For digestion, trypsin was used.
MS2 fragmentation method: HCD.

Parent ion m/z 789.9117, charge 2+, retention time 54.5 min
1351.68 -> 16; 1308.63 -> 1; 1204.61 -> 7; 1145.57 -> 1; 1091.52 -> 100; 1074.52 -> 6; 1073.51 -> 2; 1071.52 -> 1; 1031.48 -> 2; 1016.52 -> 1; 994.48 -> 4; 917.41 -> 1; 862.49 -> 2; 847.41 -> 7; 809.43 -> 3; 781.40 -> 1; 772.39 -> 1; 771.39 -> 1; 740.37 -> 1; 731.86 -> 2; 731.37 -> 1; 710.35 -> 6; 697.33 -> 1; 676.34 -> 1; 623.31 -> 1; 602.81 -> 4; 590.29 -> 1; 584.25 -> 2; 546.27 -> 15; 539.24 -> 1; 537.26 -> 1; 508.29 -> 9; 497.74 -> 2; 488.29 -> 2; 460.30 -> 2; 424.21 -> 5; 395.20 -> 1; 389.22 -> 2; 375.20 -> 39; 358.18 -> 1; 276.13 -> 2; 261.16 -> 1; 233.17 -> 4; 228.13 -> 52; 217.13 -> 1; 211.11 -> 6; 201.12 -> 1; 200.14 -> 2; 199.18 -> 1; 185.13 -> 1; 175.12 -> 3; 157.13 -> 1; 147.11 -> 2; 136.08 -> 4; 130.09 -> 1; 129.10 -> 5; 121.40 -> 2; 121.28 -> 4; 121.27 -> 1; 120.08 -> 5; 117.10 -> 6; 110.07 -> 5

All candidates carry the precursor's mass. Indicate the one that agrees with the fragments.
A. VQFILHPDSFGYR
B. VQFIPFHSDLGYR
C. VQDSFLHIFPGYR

B, which is VQFIPFHSDLGYR. Matching b and y ions: 12 for A, 20 for B and 6 for C.

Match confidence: 0.90
Identified fragments: 175.12 is y1; 395.20 is y3; 508.29 is y4; 623.31 is y5; 710.35 is y6; 847.41 is y7; 424.21 is y7 2+; 994.48 is y8; 497.74 is y8 2+; 1091.52 is y9; 546.27 is y9 2+; 1204.61 is y10; 602.81 is y10 2+; 1351.68 is y11; 676.34 is y11 2+; 740.37 is y12 2+; 228.13 is b2; 375.20 is b3; 488.29 is b4; 1071.52 is b9; 1073.51 is y9-H2O; 537.26 is y9-H2O 2+; 731.37 is y12-H2O 2+; 731.86 is y12-NH3 2+; 211.11 is b2-NH3; 358.18 is b3-NH3; 200.14 is a2; 781.40 is p-NH3 2+; 233.17 is int(FI-CO); 261.16 is int(FI); 276.13 is int(QF); 389.22 is int(QFI); 584.25 is int(PFHSD); 697.33 is int(PFHSDL); 110.07 is imm. H; 120.08 is imm. F; 136.08 is imm. Y